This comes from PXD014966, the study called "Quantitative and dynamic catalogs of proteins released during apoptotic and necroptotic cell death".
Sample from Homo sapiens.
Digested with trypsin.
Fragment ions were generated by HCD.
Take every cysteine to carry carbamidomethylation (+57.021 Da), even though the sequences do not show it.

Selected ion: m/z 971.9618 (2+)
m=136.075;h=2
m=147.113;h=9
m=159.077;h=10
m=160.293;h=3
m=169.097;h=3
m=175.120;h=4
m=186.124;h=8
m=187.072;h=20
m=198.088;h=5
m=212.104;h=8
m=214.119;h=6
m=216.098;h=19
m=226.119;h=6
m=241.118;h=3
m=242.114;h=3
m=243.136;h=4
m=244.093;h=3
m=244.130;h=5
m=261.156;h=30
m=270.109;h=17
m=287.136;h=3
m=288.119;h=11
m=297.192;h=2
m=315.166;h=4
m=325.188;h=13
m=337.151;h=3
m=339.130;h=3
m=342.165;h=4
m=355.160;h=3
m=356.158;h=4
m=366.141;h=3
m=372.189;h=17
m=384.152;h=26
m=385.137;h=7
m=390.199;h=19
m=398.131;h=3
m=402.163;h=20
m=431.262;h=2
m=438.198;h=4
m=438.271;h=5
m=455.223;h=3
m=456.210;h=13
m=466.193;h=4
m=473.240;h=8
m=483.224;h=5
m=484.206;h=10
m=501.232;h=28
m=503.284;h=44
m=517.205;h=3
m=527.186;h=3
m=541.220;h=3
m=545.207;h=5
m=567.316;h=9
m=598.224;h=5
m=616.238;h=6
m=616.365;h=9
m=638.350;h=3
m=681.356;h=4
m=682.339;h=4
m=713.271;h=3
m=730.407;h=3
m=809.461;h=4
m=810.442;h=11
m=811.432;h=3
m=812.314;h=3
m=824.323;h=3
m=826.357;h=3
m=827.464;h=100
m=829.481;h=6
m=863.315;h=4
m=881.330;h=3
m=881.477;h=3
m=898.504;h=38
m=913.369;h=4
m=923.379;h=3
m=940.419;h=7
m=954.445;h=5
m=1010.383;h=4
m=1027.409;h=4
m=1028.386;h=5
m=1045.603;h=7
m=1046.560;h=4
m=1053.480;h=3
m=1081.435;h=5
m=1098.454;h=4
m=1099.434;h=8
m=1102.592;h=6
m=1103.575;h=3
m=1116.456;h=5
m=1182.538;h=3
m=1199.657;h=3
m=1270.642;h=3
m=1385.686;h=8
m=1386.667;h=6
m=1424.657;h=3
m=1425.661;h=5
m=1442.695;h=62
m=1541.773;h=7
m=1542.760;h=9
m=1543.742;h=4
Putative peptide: DATNVGD[Dehydrated]EGGFAPNILENK
Certainty: medium, 65%
Next best: DATNVGDE[Dehydrated]GGFAPNILENK [very low, 20%]
Too few site-determining ions to place the modification firmly.
Source protein: Alpha-enolase (ENO1, P06733); Residues: 203-221; Taxon: Homo sapiens
Assigned peaks (top candidate):
147.113: y1
261.156: y2
390.199: y3
503.284: y4
616.365: y5
730.407: y6
827.464: y7
898.504: y8
1102.592: y10
1442.695: y14
1541.773: y15
187.072: b2
288.119: b3
402.163: b4
501.232: b5
1116.456: b12
244.130: y2-NH3
372.189: y3-H2O
809.461: y7-H2O
810.442: y7-NH3
881.477: y8-NH3
1270.642: y12-H2O
1425.661: y14-NH3
270.109: b3-H2O
384.152: b4-H2O
385.137: b4-NH3
483.224: b5-H2O
484.206: b5-NH3
881.330: b10-NH3
1027.409: b11-H2O
1098.454: b12-H2O
1099.434: b12-NH3
159.077: a2
473.240: a5
169.097: internal AP
186.124: internal NV-CO
198.088: internal TN-H2O
212.104: internal PN
214.119: internal NV
216.098: internal TN
243.136: internal LE
244.093: internal EN
287.136: internal ATN
315.166: internal TNV
325.188: internal PNI
438.271: internal PNIL
567.316: internal PNILE
681.356: internal PNILEN